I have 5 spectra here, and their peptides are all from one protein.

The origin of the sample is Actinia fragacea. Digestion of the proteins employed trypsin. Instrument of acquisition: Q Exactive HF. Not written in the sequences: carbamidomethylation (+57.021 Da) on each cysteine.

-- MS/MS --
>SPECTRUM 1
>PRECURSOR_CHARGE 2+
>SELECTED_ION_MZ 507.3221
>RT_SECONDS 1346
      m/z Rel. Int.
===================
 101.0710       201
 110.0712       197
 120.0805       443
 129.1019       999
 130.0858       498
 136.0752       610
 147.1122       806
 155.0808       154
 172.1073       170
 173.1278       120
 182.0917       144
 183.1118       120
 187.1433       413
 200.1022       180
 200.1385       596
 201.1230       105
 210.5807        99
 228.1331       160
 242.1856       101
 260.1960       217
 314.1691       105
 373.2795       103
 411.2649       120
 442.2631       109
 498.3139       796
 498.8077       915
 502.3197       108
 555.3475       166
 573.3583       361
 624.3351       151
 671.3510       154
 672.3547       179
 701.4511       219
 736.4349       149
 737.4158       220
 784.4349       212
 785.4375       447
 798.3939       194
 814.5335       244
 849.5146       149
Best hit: QALKAELLK, probability 0.99
Fragment ions: 101.0710 a1, 129.1019 y1-H2O, 130.0858 y1-NH3, 147.1122 y1, 172.1073 a2, 182.0917 b2-H2O, 200.1022 b2, 200.1385 internal KA, 242.1856 y2-H2O, 260.1960 y2, 314.1691 internal AEL, 373.2795 y3, 442.2631 internal LKAE, 498.3139 precursor-H2O^2, 498.8077 precursor-NH3^2, 502.3197 y4, 555.3475 y5-H2O, 573.3583 y5, 624.3351 b6-NH3, 701.4511 y6, 736.4349 b7-H2O, 737.4158 b7-NH3, 814.5335 y7, 849.5146 b8-H2O

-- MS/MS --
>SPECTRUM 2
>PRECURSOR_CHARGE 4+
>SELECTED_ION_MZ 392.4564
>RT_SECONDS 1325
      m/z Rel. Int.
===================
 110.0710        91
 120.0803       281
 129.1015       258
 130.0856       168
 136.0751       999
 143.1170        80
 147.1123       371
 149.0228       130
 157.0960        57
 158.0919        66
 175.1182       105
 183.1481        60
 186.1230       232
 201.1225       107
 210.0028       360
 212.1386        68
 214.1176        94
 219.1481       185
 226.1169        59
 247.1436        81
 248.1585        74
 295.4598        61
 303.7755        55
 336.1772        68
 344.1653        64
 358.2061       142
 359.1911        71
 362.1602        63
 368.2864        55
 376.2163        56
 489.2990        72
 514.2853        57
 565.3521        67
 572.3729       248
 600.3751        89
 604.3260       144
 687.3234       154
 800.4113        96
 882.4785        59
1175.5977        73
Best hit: KKAEDDLYDLQTK, probability 0.99
Fragment ions: 129.1015 b2^2, 130.0856 y1-NH3, 136.0751 immonium Y, 147.1123 y1, 248.1585 y2, 344.1653 b6^2, 358.2061 y3-H2O, 359.1911 y3-NH3, 376.2163 y3, 489.2990 y4, 604.3260 y5, 687.3234 b6, 800.4113 b7

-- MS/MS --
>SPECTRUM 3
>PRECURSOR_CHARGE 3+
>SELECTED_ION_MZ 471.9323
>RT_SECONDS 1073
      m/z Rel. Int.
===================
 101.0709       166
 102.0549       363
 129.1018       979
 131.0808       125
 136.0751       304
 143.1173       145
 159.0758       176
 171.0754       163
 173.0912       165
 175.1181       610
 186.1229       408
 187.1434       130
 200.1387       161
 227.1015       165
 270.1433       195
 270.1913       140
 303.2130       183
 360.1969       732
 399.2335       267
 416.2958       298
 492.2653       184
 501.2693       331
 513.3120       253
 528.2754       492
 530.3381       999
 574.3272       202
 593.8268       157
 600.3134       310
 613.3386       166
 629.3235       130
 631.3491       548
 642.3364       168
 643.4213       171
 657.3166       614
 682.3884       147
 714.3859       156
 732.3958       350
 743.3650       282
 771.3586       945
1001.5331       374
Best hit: RLEEENINLKR, probability 0.99
Fragment ions: 102.0549 immonium E, 175.1181 y1, 200.1387 y3-NH3^2, 270.1913 b2, 303.2130 y2, 399.2335 b3, 416.2958 y3, 513.3120 y4-NH3, 528.2754 b4, 530.3381 y4, 629.3235 a5, 643.4213 y5, 657.3166 b5, 743.3650 a6, 771.3586 b6

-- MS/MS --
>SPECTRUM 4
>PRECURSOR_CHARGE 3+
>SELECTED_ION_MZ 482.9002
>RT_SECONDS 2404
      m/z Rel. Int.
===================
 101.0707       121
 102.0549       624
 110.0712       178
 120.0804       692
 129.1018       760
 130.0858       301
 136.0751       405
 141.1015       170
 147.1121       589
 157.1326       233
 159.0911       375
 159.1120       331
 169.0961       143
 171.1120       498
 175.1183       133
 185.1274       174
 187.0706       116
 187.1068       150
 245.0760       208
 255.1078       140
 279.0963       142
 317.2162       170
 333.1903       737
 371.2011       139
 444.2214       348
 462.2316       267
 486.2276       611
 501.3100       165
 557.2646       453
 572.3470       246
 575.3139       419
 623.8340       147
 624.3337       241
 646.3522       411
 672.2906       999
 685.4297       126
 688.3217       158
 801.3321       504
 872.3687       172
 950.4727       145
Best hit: DRVDADEALEWK, probability 0.99
Fragment ions: 102.0549 immonium E, 129.1018 y1-H2O, 130.0858 y1-NH3, 147.1121 y1, 157.1326 internal AL-CO, 159.0911 immonium W, 185.1274 internal AL, 187.0706 internal DA, 245.0760 internal DE, 255.1078 b2-NH3, 333.1903 y2, 371.2011 b3, 444.2214 y3-H2O, 462.2316 y3, 486.2276 b4, 557.2646 b5, 575.3139 y4, 646.3522 y5, 672.2906 b6, 801.3321 b7, 872.3687 b8

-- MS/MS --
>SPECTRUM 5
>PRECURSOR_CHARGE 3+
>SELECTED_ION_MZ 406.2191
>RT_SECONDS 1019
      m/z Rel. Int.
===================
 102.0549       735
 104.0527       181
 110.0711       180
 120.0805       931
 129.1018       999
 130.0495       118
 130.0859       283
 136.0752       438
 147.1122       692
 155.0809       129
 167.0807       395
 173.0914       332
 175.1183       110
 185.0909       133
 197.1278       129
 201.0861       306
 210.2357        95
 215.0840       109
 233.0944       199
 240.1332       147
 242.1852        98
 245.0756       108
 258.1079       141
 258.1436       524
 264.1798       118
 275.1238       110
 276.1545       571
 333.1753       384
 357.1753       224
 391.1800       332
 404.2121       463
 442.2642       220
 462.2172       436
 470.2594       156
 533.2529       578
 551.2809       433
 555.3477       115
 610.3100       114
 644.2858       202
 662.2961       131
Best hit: LKAELEAADEK, probability 0.99
Fragment ions: 102.0549 immonium E, 129.1018 y1-H2O, 130.0859 y1-NH3, 147.1122 y1, 242.1852 b2, 258.1079 internal AAD, 258.1436 y2-H2O, 276.1545 y2, 391.1800 y3, 442.2642 b4, 462.2172 y4, 533.2529 y5, 555.3477 b5, 644.2858 y6-H2O, 662.2961 y6

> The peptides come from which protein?
Major antigen-like (LOC116302485, A0A6P8ILG1, Actinia tenebrosa).